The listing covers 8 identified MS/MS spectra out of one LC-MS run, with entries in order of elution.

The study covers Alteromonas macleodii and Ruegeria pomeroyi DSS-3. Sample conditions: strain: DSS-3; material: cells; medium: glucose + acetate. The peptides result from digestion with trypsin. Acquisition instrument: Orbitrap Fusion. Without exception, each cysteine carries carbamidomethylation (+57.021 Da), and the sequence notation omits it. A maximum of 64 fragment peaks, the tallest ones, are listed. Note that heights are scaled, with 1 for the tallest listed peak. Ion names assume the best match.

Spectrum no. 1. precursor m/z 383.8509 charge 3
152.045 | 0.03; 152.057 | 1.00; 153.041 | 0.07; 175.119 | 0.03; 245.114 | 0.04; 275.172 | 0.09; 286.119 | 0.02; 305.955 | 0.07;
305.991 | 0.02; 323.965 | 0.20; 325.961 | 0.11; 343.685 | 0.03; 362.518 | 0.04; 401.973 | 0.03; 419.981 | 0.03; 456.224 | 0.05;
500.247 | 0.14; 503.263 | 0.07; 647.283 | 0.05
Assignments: 275.17 y3, 362.52 parent-CH4SO+++, 500.25 b4, 503.26 y5, 647.28 b5
Peptide call: VREDM(+15.99)PMGAK
Confidence: 90%
Formula: C46H80N14O16S2
Matched intensity: 19%
Neutral mass: 1148.531 Da

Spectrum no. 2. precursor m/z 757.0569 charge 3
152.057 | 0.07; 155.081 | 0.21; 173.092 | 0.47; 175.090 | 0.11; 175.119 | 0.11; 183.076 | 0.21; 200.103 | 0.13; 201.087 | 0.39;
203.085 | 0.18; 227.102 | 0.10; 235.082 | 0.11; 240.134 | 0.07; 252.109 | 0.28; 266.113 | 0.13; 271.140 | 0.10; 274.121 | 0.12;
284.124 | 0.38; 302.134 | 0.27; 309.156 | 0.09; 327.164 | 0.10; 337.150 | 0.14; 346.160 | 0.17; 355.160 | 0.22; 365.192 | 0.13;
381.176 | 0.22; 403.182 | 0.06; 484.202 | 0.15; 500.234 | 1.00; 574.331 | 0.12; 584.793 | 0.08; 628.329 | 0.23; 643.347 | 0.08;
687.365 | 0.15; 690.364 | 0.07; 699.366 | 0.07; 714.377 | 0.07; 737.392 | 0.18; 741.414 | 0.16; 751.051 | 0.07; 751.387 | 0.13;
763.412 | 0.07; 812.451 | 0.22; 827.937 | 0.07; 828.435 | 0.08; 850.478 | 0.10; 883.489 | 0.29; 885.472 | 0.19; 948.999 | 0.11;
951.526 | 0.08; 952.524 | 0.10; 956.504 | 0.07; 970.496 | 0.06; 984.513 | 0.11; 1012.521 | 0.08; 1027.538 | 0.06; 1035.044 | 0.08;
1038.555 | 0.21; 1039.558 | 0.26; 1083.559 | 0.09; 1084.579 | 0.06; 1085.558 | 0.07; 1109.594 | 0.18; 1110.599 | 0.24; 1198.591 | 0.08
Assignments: 155.08 int. PG, 173.09 a2, 183.08 b2-H2O, 201.09 b2, 227.10 int. PE, 284.12 b3-H2O, 302.13 b3, 346.16 y3, 355.16 b4-H2O, 381.18 int. PGPE, 403.18 y4, 484.20 b5-H2O, 500.23 y5, 584.79 b11-H2O++, 628.33 y6, 690.36 y14-H2O++, 699.37 y14++, 741.41 y7, 751.05 parent-H2O+++, 751.39 parent-NH3+++, 763.41 y15++, 812.45 y8, 827.94 y16++, 828.44 y16++ 13C, 883.49 y9, 885.47 b17++, 949.00 y18++, 984.51 y19++, 1012.52 y10, 1035.04 y20++, 1083.56 y11, 1198.59 y12
Peptide call: EATAELEKAKDAEAALKPGPET
Confidence: 99%
Formula: C97H161N25O37
Matched intensity: 61%
Neutral mass: 2268.149 Da

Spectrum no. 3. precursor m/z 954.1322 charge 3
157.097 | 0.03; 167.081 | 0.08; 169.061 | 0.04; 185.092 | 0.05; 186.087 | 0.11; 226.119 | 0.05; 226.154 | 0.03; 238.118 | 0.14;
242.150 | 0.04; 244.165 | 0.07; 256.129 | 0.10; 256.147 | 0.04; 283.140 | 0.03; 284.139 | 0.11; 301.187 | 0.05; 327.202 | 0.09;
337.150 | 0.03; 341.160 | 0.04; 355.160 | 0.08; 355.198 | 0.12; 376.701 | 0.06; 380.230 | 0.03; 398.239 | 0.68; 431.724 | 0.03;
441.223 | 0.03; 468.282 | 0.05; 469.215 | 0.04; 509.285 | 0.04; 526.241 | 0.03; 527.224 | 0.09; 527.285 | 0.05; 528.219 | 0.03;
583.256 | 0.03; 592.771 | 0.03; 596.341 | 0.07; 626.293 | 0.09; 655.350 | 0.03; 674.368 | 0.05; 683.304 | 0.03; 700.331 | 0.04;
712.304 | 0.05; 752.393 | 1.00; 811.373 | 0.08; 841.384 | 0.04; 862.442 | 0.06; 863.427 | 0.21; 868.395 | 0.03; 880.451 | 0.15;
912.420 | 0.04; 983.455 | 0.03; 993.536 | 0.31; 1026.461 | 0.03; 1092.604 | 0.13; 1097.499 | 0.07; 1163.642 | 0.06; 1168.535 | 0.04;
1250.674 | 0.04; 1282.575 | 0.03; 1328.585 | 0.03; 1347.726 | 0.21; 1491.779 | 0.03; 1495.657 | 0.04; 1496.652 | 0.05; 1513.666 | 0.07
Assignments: 157.10 int. VG, 167.08 int. SP-H2O, 169.06 b2-NH3, 185.09 int. SP, 186.09 b2, 226.12 int. QP, 226.15 y2-H2O, 238.12 int. PSA-H2O, 242.15 int. LQ, 244.17 y2, 256.13 int. PSA, 283.14 b3, 284.14 int. PW, 301.19 y3, 337.15 int. PQE-H2O, 341.16 int. PWG, 355.16 int. PQE, 355.20 int. PSAV, 376.70 y7++, 380.23 y4-H2O, 398.24 y4, 431.72 y8-H2O++, 441.22 a4, 468.28 int. PSAVL, 469.22 b4, 526.24 b5, 527.22 int. PWGGE, 527.29 y5, 583.26 b6, 596.34 int. PSAVLQ, 626.29 int. PWGGEV, 674.37 y13++, 712.30 b7, 752.39 y7, 811.37 b8, 862.44 y8-H2O, 863.43 y8-NH3, 868.40 b9, 880.45 y8, 993.54 y9, 1026.46 b11, 1092.60 y10, 1097.50 b12, 1163.64 y11, 1168.54 b13, 1250.67 y12, 1282.58 b14, 1347.73 y13, 1491.78 y15, 1495.66 b17-H2O, 1496.65 b17-NH3, 1513.67 b17
Peptide call: GQPWGGEVGSAAANSGSPSAVLQPQEPGPK
Confidence: 99%
Formula: C123H190N36O43
Matched intensity: 92%
Neutral mass: 2859.375 Da

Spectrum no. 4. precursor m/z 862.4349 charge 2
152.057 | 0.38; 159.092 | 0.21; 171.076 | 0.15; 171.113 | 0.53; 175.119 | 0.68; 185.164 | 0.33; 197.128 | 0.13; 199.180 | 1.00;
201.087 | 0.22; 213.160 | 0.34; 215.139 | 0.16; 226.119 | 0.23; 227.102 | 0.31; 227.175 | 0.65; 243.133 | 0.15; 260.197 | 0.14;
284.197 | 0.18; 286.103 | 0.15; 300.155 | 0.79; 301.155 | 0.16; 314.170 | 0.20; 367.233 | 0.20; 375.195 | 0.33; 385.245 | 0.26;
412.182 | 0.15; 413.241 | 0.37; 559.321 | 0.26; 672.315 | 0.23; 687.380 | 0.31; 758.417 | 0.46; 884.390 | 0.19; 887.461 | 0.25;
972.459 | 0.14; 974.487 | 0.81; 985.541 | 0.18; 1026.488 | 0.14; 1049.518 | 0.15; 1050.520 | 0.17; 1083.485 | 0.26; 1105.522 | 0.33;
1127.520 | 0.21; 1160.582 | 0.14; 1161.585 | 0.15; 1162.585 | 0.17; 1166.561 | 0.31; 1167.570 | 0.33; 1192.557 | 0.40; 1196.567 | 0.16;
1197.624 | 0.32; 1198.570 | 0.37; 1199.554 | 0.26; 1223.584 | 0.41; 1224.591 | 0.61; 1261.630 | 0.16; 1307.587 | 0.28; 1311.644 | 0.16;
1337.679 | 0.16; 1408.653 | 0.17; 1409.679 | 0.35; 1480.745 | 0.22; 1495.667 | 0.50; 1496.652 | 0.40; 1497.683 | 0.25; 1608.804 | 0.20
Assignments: 171.11 b2, 226.12 y2-H2O, 227.10 y2-NH3, 300.16 b3, 412.18 y4-H2O, 413.24 b4, 985.54 b9, 1127.52 y10, 1197.62 b11, 1198.57 y11, 1311.64 y12, 1480.75 b14, 1608.80 b15
Peptide call: VAELIATMRPDPDAQP
Confidence: 99%
Formula: C74H122N20O25S
Matched intensity: 21%
Neutral mass: 1722.855 Da
Probably co-isolated: IVATLGPASETYETIR, 2+, precursor 860.96. Ions: 175.12 y1, 213.16 b2, 284.20 b3, 385.25 b4, 1166.56 y10, 1223.58 y11

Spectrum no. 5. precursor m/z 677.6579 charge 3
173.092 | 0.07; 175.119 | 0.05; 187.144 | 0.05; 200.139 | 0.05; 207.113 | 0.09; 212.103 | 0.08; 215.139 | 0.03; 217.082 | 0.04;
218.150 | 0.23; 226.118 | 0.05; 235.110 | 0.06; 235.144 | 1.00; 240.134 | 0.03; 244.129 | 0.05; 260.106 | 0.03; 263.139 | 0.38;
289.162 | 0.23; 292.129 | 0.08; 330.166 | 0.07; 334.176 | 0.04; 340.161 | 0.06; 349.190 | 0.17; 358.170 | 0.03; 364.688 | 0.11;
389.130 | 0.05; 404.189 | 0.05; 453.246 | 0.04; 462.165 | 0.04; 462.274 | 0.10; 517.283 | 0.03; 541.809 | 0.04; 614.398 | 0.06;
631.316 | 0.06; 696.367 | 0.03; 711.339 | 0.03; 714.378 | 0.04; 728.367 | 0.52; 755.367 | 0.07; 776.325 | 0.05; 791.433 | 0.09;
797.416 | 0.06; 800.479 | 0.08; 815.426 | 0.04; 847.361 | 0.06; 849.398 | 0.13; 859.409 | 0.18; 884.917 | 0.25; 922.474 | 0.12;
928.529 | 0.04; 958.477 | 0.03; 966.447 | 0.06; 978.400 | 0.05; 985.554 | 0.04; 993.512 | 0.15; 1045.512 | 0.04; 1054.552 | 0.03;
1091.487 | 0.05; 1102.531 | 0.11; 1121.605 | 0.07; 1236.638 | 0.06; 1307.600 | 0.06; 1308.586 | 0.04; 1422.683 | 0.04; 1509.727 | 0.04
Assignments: 200.14 y2-H2O, 217.08 int. SE, 218.15 y2, 235.14 a2, 244.13 int. DK, 260.11 int. AGM, 263.14 b2, 292.13 int. YAG, 330.17 int. ISE, 334.18 b3, 349.19 y3, 389.13 int. SDAD, 462.27 y4, 755.37 y14++, 791.43 y7, 849.40 y16++, 884.92 y17++, 922.47 y8, 966.45 y18++, 993.51 y9, 1091.49 b11-H2O, 1121.61 y10, 1236.64 y11, 1422.68 y13, 1509.73 y14
Peptide call: VYAGMSDADKAMISELMAK
Confidence: 99%
Formula: C86H143N21O29S3
Matched intensity: 55%
Neutral mass: 2029.952 Da
Probably co-isolated: TAGGALSGVTIGSVMPNLDGGR, 3+, precursor 677.35. Ions: 173.09 b2, 175.12 y1, 289.16 y3, 358.17 b5, 404.19 y4, 631.32 y6, 714.38 b9, 728.37 y7, 815.43 b10, 859.41 y8, 958.48 y9, 1045.51 y10, 1102.53 y11

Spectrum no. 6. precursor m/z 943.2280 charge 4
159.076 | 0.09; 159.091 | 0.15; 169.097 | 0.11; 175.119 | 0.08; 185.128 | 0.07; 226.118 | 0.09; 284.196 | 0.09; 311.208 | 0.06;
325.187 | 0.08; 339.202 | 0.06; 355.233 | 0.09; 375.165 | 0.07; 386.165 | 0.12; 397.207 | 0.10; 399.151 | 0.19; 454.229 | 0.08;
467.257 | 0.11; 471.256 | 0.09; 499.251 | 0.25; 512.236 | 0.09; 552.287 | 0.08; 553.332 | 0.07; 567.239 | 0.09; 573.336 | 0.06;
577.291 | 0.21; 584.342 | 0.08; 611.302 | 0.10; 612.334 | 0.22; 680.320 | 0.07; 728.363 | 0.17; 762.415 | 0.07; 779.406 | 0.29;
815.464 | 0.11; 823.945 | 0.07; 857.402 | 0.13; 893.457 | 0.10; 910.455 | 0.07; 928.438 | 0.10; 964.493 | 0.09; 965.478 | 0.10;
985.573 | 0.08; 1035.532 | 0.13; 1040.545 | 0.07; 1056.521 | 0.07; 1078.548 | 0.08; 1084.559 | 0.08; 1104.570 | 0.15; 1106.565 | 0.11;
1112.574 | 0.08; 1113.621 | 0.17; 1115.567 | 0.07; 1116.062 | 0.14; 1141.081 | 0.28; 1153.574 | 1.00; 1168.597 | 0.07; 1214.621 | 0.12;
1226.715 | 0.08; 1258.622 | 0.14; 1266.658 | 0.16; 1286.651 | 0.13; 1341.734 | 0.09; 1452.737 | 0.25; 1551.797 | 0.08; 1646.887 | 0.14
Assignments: 159.09 imm. W, 169.10 int. AP, 175.12 y1, 185.13 int. LA, 325.19 int. LPGG, 375.17 int. PGGY, 386.17 b5, 397.21 int. PLAD, 399.15 int. PDAD, 471.26 a6, 499.25 b6, 512.24 int. PDADL, 567.24 int. PAPDAD, 577.29 y11++, 584.34 a7, 611.30 int. PDADLV, 612.33 b7, 823.95 y15-H2O++, 1040.55 b11, 1056.52 y10, 1116.06 y21++, 1153.57 y11, 1214.62 y35+++, 1266.66 y12, 1452.74 y13, 1551.80 y14, 1646.89 y15-H2O
Peptide call: AGGAEILPFSPLADEAPAPDADLVWLPGGYPELHAGR
Confidence: 90%
Formula: C173H257N43O52
Matched intensity: 52%
Neutral mass: 3768.883 Da
Probably co-isolated: TGVGSFGGSFANTPAHDLGAAVLEAVVER, 3+, precursor 943.81. Ions: 159.08 b2, 573.34 y5, 815.46 y7, 985.57 y9, 1113.62 y11, 1226.72 y12, 1341.73 y13

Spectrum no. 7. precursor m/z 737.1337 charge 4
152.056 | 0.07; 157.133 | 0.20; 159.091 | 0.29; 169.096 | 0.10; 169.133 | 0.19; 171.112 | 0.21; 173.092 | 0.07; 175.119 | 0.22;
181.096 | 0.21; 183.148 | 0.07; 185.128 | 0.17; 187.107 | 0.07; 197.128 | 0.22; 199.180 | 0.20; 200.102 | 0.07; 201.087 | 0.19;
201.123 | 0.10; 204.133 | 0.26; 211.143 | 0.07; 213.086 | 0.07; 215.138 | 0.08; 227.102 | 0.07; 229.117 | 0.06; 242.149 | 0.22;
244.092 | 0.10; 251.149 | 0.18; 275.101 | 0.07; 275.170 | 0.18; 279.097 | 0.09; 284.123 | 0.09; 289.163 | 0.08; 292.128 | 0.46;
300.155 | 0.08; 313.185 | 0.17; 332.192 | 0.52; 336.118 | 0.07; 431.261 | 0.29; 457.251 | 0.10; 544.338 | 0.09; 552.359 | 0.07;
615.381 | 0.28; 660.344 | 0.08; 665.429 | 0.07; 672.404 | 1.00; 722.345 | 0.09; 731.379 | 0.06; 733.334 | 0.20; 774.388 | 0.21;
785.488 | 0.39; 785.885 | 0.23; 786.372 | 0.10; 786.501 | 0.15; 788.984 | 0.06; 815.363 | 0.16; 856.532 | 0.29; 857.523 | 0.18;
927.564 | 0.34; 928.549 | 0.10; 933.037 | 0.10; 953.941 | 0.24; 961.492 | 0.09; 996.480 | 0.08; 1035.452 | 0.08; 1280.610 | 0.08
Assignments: 157.13 int. LA-CO, 169.10 int. AP, 171.11 int. IG, 183.15 int. PI-CO, 185.13 int. LA, 187.11 y2-NH3, 204.13 y2, 211.14 int. PI, 242.15 int. GLA, 275.10 b2-NH3, 275.17 y3, 279.10 int. YD, 292.13 b2, 313.19 int. GIAA, 332.19 y4, 336.12 int. YDG, 431.26 y5, 544.34 y6, 615.38 y7, 672.40 y8, 785.49 y9, 785.89 b16++, 856.53 y10, 927.56 y11
Peptide call: YQSTYGGAPHPIGGLAYDGIAAIGALVGAGK
Confidence: 90%
Formula: C134H205N35O40
Matched intensity: 54%
Neutral mass: 2944.506 Da

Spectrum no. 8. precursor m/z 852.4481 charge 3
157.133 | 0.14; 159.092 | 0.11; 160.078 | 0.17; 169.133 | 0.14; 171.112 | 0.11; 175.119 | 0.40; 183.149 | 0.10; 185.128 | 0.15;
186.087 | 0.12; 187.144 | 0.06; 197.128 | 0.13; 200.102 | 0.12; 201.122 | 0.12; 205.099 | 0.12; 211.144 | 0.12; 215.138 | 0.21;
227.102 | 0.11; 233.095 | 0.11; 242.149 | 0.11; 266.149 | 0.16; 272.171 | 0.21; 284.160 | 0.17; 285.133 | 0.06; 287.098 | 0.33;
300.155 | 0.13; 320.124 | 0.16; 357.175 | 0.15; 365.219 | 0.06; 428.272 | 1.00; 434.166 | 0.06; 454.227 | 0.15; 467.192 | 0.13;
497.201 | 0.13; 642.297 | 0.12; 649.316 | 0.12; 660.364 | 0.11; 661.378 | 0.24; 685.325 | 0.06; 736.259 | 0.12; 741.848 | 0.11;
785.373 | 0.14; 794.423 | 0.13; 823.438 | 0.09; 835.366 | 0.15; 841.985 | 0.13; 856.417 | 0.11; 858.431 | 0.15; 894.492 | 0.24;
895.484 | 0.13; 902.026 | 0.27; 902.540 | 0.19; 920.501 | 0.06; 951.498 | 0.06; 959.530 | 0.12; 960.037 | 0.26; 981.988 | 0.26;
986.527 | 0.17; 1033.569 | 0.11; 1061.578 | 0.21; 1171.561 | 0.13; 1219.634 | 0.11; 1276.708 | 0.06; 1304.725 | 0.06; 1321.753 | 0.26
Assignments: 175.12 y1, 266.15 int. PVS-H2O, 284.16 int. PVS, 287.10 b3, 300.16 int. VAE, 320.12 int. GFD, 357.18 int. GVAE, 428.27 y3, 434.17 b4, 454.23 int. PGVAE, 467.19 int. FGFD, 661.38 y12++, 736.26 b7-NH3, 902.03 y17++, 959.53 y18++, 960.04 y18++ 13C, 1061.58 y20++, 1304.73 y12-NH3, 1321.75 y12
Peptide call: DGNFGFDVPVSVPGVAEVLLDPRR
Confidence: 90%
Formula: C115H179N31O35
Matched intensity: 44%
Neutral mass: 2554.322 Da